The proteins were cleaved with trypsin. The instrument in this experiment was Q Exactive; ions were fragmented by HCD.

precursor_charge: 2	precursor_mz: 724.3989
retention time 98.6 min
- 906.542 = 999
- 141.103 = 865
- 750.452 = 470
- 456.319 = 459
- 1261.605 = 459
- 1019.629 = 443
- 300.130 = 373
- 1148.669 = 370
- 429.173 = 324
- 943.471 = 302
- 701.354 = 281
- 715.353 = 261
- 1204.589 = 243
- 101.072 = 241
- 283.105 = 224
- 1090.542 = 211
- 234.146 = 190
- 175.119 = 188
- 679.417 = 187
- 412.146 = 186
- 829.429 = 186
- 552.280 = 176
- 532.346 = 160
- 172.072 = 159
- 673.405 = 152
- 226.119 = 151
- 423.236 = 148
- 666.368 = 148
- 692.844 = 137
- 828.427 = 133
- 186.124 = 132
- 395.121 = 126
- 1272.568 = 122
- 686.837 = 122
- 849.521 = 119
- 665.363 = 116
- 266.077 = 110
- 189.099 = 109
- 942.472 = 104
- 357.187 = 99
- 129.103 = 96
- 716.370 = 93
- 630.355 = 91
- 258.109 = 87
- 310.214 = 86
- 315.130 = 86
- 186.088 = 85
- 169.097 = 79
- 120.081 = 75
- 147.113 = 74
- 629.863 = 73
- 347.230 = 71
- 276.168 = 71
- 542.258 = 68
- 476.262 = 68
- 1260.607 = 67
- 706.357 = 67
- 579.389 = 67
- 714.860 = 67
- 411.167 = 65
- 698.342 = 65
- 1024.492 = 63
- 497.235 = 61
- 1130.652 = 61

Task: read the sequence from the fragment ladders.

For the precursor at m/z 724.3989 in charge state 2+, the neutral mass is 1446.783 Da.

Starting from water plus a proton (19.018), the y series reads from the C-terminus:
y1 147.113: +128.095 = K
y2 234.146: +87.033 = S
y3 347.230: +113.084 = L/I
y4 532.346: +185.116 = K(+57.02)
y5 679.417: +147.071 = F
y6 750.452: +71.035 = A
y7 849.521: +99.069 = V
y8 906.542: +57.021 = G
y9 1019.629: +113.087 = L/I
y10 1148.669: +129.040 = E
Final y -> MH+: 299.12 = residues left unassigned

b series, N-terminal end first, starting from the mass of a proton (1.007):
b2 172.072: +171.065 = a gap that fits G + N (order open)
b3 300.130: +128.058 = Q
b4 429.173: +129.043 = E
b5 542.258: +113.085 = L/I
b ion 698.342: +156.084 = a gap that fits R, or G + V (order open)

These singly charged ions give only part of the sequence: {171.065}QELGVAFK(+57.02)LSK. I and L are not distinguished.

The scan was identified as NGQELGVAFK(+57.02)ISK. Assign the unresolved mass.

- NG: calculated 171.064, observed 171.065
The whole peptide comes to 1446.783 Da, against 1446.783 measured.

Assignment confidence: 0.90
Ions assigned:
147.113  y1+
234.146  y2+
347.230  y3+
532.346  y4+
679.417  y5+
750.452  y6+
849.521  y7+
906.542  y8+
1019.629  y9+
1148.669  y10+
172.072  b2+
300.130  b3+
429.173  b4+
542.258  b5+
698.342  b7+
129.103  y1-H2O+
1130.652  y10-H2O+
629.863  y11-H2O++
630.355  y11-NH3++
283.105  b3-NH3+
411.167  b4-H2O+
412.146  b4-NH3+
186.088  internal GQ
258.109  internal QE
315.130  internal GQE
101.072  imm. Q
120.081  imm. F